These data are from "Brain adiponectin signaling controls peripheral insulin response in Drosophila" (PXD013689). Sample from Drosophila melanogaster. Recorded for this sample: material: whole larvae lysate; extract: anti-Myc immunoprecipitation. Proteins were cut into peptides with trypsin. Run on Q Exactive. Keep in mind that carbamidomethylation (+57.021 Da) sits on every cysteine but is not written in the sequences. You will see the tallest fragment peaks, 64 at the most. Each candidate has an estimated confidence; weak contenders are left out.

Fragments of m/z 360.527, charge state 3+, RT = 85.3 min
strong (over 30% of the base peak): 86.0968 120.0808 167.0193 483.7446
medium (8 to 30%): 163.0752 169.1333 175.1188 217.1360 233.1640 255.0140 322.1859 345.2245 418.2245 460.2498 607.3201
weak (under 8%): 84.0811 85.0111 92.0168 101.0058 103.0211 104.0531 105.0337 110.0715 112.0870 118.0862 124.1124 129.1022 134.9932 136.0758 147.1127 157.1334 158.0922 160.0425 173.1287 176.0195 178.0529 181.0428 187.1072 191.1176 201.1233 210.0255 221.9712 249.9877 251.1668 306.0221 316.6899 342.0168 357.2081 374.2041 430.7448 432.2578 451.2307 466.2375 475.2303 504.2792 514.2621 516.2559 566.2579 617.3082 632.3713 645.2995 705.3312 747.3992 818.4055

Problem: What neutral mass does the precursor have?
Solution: The expression (m/z − 1.00728) × 3 evaluates to 1078.559 Da.

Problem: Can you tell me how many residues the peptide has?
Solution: It has 8 residues.

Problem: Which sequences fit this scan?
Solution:
1. IMLRDEFR, confident, 99%

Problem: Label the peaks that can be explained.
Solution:
m/z 86.0968: immonium L/I
m/z 483.7446: y7²⁺
m/z 120.0808: immonium F
m/z 418.2245: y6²⁺
m/z 322.1859: y2
m/z 217.1360: a2
m/z 175.1188: y1
m/z 104.0531: immonium M
m/z 451.2307: y3
m/z 705.3312: y5-NH3
m/z 566.2579: y4
m/z 514.2621: int LRDE
m/z 158.0922: y1-NH3
m/z 112.0870: immonium R-NH3
m/z 475.2303: y7-NH3²⁺
m/z 516.2559: int MLRD

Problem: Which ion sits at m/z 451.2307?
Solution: m/z 451.2307 is assigned as y3, that is, the last 3 residues (EFR), charge 1+.

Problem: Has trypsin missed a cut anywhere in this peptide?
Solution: The missed-cleavage count is 1, with no cut after R4.